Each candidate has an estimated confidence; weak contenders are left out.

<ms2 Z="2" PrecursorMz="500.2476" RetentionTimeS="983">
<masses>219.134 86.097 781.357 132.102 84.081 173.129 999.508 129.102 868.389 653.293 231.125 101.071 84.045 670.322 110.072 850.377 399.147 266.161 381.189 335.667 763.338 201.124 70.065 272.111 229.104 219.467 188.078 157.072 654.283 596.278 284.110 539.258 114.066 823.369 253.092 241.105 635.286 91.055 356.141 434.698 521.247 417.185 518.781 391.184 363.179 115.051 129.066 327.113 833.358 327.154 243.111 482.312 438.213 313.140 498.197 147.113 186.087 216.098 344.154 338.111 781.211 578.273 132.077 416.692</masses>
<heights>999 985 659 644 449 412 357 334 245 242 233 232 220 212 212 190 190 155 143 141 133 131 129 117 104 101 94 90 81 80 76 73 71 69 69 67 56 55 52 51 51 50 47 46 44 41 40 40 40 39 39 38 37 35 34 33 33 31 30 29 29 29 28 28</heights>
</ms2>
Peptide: KHDGTGGQSI
P(correct): 0.99
Next best: nothing close
Modified residues: none | Calculated mass: 998.4781 Da | Mass error: +2.5 ppm | Bonds covered: 8 of 9 | From protein: E3 SUMO-protein ligase RanBP2 (RANBP2, P49792) | Protein positions: 3129-3138 | Taxon: Homo sapiens
Matched peaks: 84.045 is Q-NH3 immonium; 84.081 is K-NH3 immonium; 86.097 is L/I immonium; 101.071 is Q immonium; 110.072 is H immonium; 115.051 is int(GG); 132.102 is y1; 186.087 is int(GQ); 201.124 is y2-H2O; 216.098 is int(QS); 219.134 is y2; 243.111 is int(GGQ); 253.092 is int(HD); 266.161 is b2; 327.154 is b7(2+); 344.154 is int(TGGQ); 363.179 is b3-H2O; 381.189 is b3; 391.184 is b8(2+); 434.698 is b9(2+); 438.213 is b4; 521.247 is b5-H2O; 539.258 is b5; 578.273 is b6-H2O; 596.278 is b6; 635.286 is b7-H2O; 653.293 is b7; 763.338 is b8-H2O; 781.357 is b8; 850.377 is b9-H2O; 868.389 is b9

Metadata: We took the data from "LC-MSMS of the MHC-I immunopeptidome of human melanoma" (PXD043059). Species of origin: Homo sapiens. Recorded for this sample: extract: MHC class I immunoprecipitated peptides. The experiment did not involve protease digestion of the sample. For these measurements the instrument was orbitrap.